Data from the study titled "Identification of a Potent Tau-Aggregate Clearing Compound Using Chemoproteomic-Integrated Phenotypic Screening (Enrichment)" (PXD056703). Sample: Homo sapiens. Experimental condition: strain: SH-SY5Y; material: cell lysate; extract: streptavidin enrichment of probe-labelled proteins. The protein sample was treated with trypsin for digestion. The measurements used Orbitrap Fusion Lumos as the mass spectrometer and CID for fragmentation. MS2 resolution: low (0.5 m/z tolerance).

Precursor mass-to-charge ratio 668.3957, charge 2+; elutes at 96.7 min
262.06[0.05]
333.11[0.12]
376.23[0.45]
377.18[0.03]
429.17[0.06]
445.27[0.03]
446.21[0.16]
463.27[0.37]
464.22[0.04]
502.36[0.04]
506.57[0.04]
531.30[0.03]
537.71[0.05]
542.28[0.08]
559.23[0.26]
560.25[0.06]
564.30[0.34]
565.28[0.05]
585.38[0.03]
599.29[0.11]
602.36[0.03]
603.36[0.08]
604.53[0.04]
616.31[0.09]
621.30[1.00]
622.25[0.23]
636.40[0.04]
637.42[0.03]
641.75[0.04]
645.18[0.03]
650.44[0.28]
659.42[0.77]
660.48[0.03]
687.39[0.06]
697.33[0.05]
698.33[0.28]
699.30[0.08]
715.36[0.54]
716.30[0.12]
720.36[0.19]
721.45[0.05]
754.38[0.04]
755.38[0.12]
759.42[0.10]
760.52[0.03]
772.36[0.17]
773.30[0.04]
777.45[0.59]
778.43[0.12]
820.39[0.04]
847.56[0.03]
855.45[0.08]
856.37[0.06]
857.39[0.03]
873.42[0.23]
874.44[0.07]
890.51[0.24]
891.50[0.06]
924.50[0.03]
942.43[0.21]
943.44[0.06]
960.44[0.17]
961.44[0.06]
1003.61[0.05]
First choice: NFALLGVGTSK[TMT6plex], probability 99%
Mods: a TMT 6/10/11-plex tag on K11
Theoretical neutral mass: 1334.7761 Da
Backbone bonds with an ion: 9 of 10
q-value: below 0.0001
Observed mass: 1334.777 Da
Identified fragments: 376.23 y1, 463.27 y2, 564.30 y3, 621.30 y4, 720.36 y5, 777.45 y6, 890.51 y7, 1003.61 y8, 502.36 y8^2+, 262.06 b2, 333.11 b3, 446.21 b4, 559.23 b5, 616.31 b6, 715.36 b7, 772.36 b8, 873.42 b9, 960.44 b10, 445.27 y2-18, 603.36 y4-18, 759.42 y6-18, 429.17 b4-17, 542.28 b5-17, 599.29 b6-17, 697.33 b7-18, 698.33 b7-17, 754.38 b8-18, 755.38 b8-17, 855.45 b9-18, 942.43 b10-18, 531.30 a5, 687.39 a7, 659.42 prec-18^2+, 377.18 y1 isotope, 464.22 y2 isotope, 560.25 b5 isotope, 565.28 y3 isotope, 622.25 y4 isotope, 699.30 b7-17 isotope, 716.30 b7 isotope, 721.45 y5 isotope, 760.52 y6-18 isotope, 773.30 b8 isotope, 778.43 y6 isotope, 874.44 b9 isotope, 891.50 y7 isotope, 961.44 b10 isotope